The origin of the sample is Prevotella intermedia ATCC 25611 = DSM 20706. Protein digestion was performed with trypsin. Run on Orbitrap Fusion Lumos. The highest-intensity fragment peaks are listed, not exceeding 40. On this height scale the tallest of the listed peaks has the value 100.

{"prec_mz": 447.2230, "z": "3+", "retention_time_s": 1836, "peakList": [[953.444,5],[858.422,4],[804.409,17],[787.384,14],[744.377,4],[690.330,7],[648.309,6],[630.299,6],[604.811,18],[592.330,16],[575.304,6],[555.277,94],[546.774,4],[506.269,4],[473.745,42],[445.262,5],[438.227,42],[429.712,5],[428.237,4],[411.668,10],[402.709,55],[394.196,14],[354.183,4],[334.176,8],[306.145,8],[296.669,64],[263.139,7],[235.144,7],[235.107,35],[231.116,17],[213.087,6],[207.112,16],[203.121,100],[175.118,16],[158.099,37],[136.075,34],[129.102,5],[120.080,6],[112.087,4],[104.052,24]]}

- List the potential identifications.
  MVYAAPDFGGRR (high, 99%)

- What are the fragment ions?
  - 175.118: y1
- 445.262: y4
- 592.330: y5
- 296.669: y5++
- 354.183: y6++
- 804.409: y7
- 402.709: y7++
- 438.227: y8++
- 473.745: y9++
- 555.277: y10++
- 604.811: y11++
- 231.116: b2
- 428.237: y4-NH3
- 575.304: y5-NH3
- 690.330: y6-NH3
- 787.384: y7-NH3
- 394.196: y7-NH3++
- 858.422: y8-NH3
- 429.712: y8-NH3++
- 203.121: a2
- 207.112: internal YA-CO
- 213.087: internal PD
- 235.107: internal YA
- 235.144: internal VY-CO
- 263.139: internal VY
- 306.145: internal YAA
- 334.176: internal VYA
- 630.299: internal PDFGGR
- 104.052: imm M
- 112.087: imm R-NH3
- 120.080: imm F
- 136.075: imm Y

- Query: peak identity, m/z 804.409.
  For m/z 804.409, the assignment is y7: the last 7 residues (PDFGGRR), charge 1+.

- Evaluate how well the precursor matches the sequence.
  Taking 447.2240 as the calculated m/z, the error equals -2.3 ppm.